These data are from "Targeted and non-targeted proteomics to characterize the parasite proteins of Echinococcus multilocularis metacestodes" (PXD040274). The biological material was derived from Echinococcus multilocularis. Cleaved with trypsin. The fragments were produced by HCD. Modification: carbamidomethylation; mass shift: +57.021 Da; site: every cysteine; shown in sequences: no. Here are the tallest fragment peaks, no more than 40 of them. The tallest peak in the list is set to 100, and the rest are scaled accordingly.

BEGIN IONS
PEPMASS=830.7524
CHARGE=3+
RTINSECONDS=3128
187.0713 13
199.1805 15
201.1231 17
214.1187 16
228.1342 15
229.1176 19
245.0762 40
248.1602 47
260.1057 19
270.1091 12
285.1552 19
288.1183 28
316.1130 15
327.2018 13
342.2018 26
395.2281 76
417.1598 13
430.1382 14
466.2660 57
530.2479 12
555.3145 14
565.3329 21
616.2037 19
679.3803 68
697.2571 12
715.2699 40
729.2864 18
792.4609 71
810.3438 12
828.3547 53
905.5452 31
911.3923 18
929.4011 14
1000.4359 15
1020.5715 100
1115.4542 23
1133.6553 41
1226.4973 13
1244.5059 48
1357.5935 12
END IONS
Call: VCGPDGEITADELIDILNVAFTK
Confidence in the match: 99%
Molecular formula: C109H176N26O38S | Share of listed intensity explained: 91% | Backbone bonds with an ion: 15 of 22 | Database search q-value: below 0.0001 | From protein: Calpain A (EmuJ_000911200, A0A068Y9K5) | Order not shown by the fragments: V1-C2, G3-E7, D11-E12, T22-K23
Fragment assignments:
internal GE: 187.0713
internal ID-CO: 201.1231
internal NV: 214.1187
internal LN: 228.1342
internal ID: 229.1176
internal DE: 245.0762
y(2): 248.1602
b(2): 260.1057
internal GPD: 270.1091
internal NVA: 285.1552
internal TAD: 288.1183
internal ADE: 316.1130
internal LNV: 327.2018
internal LID: 342.2018
y(3): 395.2281
internal TADE: 417.1598
internal CGPD: 430.1382
y(4): 466.2660
y(5): 565.3329
y(6): 679.3803
b(7)-H2O: 697.2571
b(7): 715.2699
y(7): 792.4609
b(8)-H2O: 810.3438
b(8): 828.3547
y(8): 905.5452
b(9)-H2O: 911.3923
b(9): 929.4011
b(10): 1000.4359
y(9): 1020.5715
y(10): 1133.6553
b(12)-H2O: 1226.4973
b(12): 1244.5059
b(13): 1357.5935